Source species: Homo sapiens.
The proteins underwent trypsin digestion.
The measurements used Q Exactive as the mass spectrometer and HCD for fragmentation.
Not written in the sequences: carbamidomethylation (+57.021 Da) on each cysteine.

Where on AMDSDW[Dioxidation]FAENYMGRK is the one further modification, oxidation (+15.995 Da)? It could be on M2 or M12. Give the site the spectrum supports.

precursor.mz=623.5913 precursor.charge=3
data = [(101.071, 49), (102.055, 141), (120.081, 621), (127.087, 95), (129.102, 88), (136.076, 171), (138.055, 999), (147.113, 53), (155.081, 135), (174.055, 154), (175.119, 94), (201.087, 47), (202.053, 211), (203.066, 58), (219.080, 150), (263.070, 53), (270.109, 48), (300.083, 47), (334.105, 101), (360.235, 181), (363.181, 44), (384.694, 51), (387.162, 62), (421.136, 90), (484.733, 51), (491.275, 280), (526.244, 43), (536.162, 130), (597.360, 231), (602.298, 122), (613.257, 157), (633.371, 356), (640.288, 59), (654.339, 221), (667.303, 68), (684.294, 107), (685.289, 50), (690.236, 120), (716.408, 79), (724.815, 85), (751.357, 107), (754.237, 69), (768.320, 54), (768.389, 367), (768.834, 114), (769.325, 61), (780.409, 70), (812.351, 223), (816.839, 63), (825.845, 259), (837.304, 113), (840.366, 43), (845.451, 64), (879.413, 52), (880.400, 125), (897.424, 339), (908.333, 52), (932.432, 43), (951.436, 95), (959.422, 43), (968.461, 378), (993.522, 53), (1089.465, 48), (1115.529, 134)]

What is seen for y4 at 491.275, y7 at 897.424 and y8 at 968.461 fits M2 and does not fit M12. It sits on M2: AM[Oxidation]DSDW[Dioxidation]FAENYMGRK.

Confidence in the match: 90%
Annotation: imm. E (102.055), imm. F (120.081), y1-H2O (129.102), imm. Y (136.076), y1 (147.113), b2-CH4SO (155.081), internal AE (201.087), internal DS (203.066), b2 (219.080), internal M[Oxidation]D (263.070), b3-CH4SO (270.109), b3 (334.105), y3 (360.235), y6²⁺ (384.694), b4 (421.136), y8²⁺ (484.733), y4 (491.275), b5 (536.162), y5 (654.339), y10²⁺ (667.303), b6-CH4SO (690.236), y11²⁺ (724.815), y6-NH3 (751.357), b6 (754.237), y13-H2O²⁺ (816.839), y13²⁺ (825.845), b7-CH4SO (837.304), y7-H2O (879.413), y7-NH3 (880.400), y7 (897.424), y8-NH3 (951.436), y8 (968.461), y9 (1115.529)